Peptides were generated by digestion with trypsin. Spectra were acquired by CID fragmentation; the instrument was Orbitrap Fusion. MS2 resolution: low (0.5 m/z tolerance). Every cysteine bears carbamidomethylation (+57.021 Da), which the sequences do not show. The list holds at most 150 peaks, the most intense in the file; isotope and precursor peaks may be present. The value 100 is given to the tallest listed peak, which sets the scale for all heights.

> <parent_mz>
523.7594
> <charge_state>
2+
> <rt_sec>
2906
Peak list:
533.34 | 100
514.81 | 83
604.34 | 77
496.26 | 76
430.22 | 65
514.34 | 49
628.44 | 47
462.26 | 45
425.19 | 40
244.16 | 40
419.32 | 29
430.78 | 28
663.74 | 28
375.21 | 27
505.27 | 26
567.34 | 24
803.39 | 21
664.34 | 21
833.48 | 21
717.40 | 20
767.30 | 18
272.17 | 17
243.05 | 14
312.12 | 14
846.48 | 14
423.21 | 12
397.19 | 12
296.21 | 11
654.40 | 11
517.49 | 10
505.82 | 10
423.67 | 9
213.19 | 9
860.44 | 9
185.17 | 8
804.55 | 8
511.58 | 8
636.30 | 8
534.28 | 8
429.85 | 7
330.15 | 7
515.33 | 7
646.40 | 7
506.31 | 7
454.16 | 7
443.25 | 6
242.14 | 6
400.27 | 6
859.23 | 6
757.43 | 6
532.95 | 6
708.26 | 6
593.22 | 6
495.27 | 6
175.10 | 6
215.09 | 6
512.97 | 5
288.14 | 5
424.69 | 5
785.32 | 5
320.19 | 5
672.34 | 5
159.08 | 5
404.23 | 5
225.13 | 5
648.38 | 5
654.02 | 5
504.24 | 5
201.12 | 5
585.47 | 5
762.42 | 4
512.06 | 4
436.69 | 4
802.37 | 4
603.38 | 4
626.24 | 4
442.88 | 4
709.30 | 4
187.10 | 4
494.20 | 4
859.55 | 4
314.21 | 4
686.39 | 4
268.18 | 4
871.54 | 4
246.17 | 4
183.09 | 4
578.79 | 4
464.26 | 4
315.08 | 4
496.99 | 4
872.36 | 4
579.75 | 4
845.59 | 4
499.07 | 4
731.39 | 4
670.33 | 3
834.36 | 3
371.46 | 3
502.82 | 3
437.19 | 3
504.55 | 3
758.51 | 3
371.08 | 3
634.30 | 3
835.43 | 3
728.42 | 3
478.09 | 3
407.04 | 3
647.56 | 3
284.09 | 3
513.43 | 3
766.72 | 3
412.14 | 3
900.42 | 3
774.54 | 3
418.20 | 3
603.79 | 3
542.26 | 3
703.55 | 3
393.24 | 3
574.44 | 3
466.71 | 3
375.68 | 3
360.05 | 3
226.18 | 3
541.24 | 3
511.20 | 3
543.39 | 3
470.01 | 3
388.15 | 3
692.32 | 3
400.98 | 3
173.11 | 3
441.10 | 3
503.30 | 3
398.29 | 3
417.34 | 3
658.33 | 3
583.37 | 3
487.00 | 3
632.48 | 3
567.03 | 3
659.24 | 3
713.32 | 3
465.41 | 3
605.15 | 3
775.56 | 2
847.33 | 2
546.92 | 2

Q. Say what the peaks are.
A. 244.16 y_2 +PK | 375.21 y_3 +M | 462.26 y_4 +S | 533.34 y_5 +A | 604.34 y_6 +A | 717.40 y_7 +L | 846.48 y_8 +E | 423.67 y_8²⁺ | 201.12 b_2 +EA | 330.15 b_3 +E | 443.25 b_4 +L | 514.34 b_5 +A | 672.34 b_7 +AS | 803.39 b_8 +M | 900.42 b_9 +P | 183.09 b_2-H2O | 312.12 b_3-H2O | 425.19 b_4-H2O | 496.26 b_5-H2O | 567.34 b_6-H2O | 654.40 b_7-H2O | 785.32 b_8-H2O | 173.11 a_2 | 514.81 parent-H2O²⁺ | 534.28 y_5 isotope | 605.15 y_6 isotope | 804.55 b_8 isotope | 847.33 y_8 isotope

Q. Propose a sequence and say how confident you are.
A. EAELAASMPK
How sure: 99%